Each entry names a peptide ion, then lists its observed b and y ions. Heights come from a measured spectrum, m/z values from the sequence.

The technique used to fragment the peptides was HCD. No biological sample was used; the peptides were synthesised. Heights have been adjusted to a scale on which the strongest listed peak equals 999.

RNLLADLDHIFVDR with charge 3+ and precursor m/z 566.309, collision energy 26
175.119 300 y_1
249.163 20 b_4(2+)
290.146 30 y_2
325.187 20 y_5(2+)
384.235 20 b_3
389.214 80 y_3
393.716 460 y_6(2+)
451.230 100 y_7(2+)
456.251 10 b_8(2+)
497.319 50 b_4
507.772 460 y_8(2+)
524.780 999 b_9(2+)
536.283 699 y_4
565.285 20 y_9(2+)
568.357 40 b_5
581.322 569 b_10(2+)
600.804 20 y_10(2+)
649.367 350 y_5
654.857 110 b_11(2+)
683.383 370 b_6
704.391 40 b_12(2+)
713.888 10 y_12(2+)
761.904 290 b_13(2+)
770.910 40 y_13(2+)
786.426 40 y_6
796.468 50 b_7
901.453 40 y_7
911.495 310 b_8
1048.553 30 b_9

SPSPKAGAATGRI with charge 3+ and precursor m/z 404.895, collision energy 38
132.102 10 y_1
185.092 769 b_2
223.640 30 y_4(2+)
272.124 70 b_3
288.203 30 y_2
345.224 360 y_3
422.754 260 y_9(2+)
446.272 629 y_4
471.280 200 y_10(2+)
497.272 20 b_5
514.796 110 y_11(2+)
517.309 440 y_5
588.346 150 y_6
625.330 20 b_7
645.368 679 y_7
696.367 20 b_8
716.405 999 y_8
844.500 220 y_9
941.553 30 y_10

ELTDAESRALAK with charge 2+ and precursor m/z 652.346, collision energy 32
147.113 749 y_1
218.150 999 y_2
331.234 270 y_3
344.182 40 b_3
402.271 80 y_4
451.714 220 b_8(2+)
487.233 80 b_9(2+)
531.283 20 y_10(2+)
543.775 50 b_10(2+)
579.293 20 b_11(2+)
902.421 230 b_8
973.458 989 b_9
1061.559 10 y_10
1086.543 509 b_10
1157.580 350 b_11

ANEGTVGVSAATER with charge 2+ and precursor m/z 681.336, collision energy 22
175.119 30 y_1
186.087 120 b_2
304.162 30 y_2
315.130 130 b_3
372.151 50 b_4
405.209 80 y_3
473.199 130 b_5
476.246 90 y_4
547.283 120 y_5
572.267 160 b_6
588.796 160 y_12(2+)
629.289 40 b_7
634.315 589 y_6
645.818 40 y_13(2+)
728.357 110 b_8
733.384 160 y_7
790.405 999 y_8
815.389 30 b_9
886.427 10 b_10
889.474 320 y_9
957.464 20 b_11
990.521 90 y_10
1047.543 180 y_11
1176.585 60 y_12

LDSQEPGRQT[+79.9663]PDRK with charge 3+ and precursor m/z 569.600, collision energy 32
229.118 669 b_2
258.150 40 y_4(2+)
303.214 170 y_2
316.150 90 b_3
444.209 40 b_4
515.294 649 y_4
567.774 989 y_9(2+)
573.251 90 b_5
632.296 200 y_10(2+)
739.841 999 y_12(2+)
797.354 569 y_13(2+)

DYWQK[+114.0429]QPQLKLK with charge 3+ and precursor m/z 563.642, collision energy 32
147.113 260 y_1
260.197 150 y_2
279.098 150 b_2
363.747 230 y_6(2+)
388.292 130 y_3
465.177 70 b_3
501.376 180 y_4
548.846 170 y_8(2+)
593.235 50 b_4
612.875 120 y_9(2+)
629.434 70 y_5
705.914 539 y_10(2+)
726.487 999 y_6
835.373 50 b_5
854.546 60 y_7
1096.684 140 y_8

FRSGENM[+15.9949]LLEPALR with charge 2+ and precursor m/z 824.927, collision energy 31
175.119 360 y_1
288.203 20 y_2
304.177 100 b_2
391.209 20 b_3
456.293 999 y_4
532.763 30 b_9(2+)
577.273 120 b_5
585.336 120 y_5
645.811 20 b_11(2+)
691.316 40 b_6
698.420 90 y_6
751.393 40 y_13(2+)
811.504 100 y_7
951.435 40 b_8
1064.519 70 b_9
1072.582 80 y_9
1193.562 340 b_10
1345.678 60 y_12
1361.652 40 b_12
1474.736 80 b_13